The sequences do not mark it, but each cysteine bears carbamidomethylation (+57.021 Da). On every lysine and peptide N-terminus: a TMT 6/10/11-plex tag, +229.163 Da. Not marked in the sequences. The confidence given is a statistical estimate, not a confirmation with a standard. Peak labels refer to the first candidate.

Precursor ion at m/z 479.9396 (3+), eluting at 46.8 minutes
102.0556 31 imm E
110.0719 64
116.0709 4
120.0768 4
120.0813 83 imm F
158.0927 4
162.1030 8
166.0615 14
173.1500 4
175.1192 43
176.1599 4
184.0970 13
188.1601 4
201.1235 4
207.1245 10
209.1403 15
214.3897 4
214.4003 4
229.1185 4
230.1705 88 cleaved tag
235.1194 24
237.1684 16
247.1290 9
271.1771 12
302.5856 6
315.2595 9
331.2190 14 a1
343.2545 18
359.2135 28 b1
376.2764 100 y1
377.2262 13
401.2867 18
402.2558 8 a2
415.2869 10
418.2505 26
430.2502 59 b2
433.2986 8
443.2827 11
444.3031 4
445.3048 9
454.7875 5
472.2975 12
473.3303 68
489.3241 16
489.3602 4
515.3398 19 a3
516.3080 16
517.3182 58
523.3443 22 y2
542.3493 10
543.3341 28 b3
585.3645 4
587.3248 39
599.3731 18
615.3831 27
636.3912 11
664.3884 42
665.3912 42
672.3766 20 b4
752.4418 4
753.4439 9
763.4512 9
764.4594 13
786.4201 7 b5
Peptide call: EALENEFK (very high)
Mods: only the fixed ones; Elemental formula: C59[13C]8H106N12[15N]2O20; Precursor mass error: +3.7 ppm; Intensity explained: 39%; Backbone bonds with an ion: 7 of 7; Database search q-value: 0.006; Order taken from the database: none

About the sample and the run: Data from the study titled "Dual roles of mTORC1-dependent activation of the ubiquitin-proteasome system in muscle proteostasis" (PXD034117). The sample originates from Mus musculus. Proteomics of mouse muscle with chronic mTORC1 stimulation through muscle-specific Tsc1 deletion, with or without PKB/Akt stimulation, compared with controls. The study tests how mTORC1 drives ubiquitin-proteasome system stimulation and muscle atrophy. Proteolytic enzyme: trypsin. Note that the instrument was Q Exactive HF.